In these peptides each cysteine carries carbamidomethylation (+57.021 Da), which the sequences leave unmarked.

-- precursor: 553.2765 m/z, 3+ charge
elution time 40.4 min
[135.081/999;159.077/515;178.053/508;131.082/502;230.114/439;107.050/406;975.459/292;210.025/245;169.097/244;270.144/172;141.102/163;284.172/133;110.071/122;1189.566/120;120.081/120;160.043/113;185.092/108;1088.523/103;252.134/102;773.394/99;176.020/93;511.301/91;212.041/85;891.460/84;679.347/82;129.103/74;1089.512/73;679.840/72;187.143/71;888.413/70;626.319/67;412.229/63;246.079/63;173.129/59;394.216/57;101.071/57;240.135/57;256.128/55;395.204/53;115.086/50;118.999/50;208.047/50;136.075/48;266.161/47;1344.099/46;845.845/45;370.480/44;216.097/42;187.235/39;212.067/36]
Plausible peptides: {"SAAAPATLSDFDVQHK": "near certain"}
Mods: none; Molecular formula: C72H112N20O25; Calculated mass: 1656.8107 Da; Error: -1.9 ppm; Share of listed intensity explained: 46%; Peptide ends: one end was not made by the enzyme; Residues whose order the peaks leave open: S1-A2, P5-A6, H15-K16
Labelled peaks: 101.071 is imm Q | 110.071 is imm H | 120.081 is imm F | 129.103 is y1-H2O+ | 131.082 is a2+ | 159.077 is b2+ | 230.114 is b3+ | 240.135 is internal AAP | 252.134 is internal PAT-H2O | 266.161 is y2-H2O+ | 270.144 is internal PAT | 284.172 is y2+ | 395.204 is y3-NH3+ | 412.229 is y3+ | 511.301 is y4+ | 626.319 is y5+ | 679.347 is y12++ | 773.394 is y6+ | 888.413 is y7+ | 975.459 is y8+ | 1088.523 is y9+ | 1189.566 is y10+

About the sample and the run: The sample was digested using trypsin. The fragmentation method was HCD, and the measurements were made on Q Exactive.